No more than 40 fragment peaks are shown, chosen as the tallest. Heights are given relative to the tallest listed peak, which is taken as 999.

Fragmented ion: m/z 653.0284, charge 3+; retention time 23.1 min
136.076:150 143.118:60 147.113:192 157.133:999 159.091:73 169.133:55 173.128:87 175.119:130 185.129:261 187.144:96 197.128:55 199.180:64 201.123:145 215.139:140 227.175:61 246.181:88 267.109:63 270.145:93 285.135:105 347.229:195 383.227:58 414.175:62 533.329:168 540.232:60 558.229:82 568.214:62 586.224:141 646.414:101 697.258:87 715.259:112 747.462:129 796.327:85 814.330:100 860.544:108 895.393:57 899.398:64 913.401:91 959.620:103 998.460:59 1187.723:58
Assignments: 157.133 a2; 185.129 b2; 347.229 y3; 147.113 y1; 533.329 y5; 201.123 int LS; 215.139 y4-NH3^2; 747.462 y7; 860.544 y8; 285.135 int FH; 959.620 y9; 646.414 y6; 246.181 y2; 173.128 int LS-CO; 899.398 b8; 267.109 int HE; 414.175 int FHE; 998.460 b9; 1187.723 y11
Hits:
- ALEGDFHEVVLTLSVTVK (0.99)
Monoisotopic mass: 1956.0568 Da
Precursor error: +3.4 ppm
Bonds covered: 11 of 17
Observed mass: 1956.063 Da
Stretches of unproven order: A1-L2, E3-H7, S14-V15

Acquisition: Protease for the digest: trypsin. Spectra were recorded on Q Exactive using HCD fragmentation.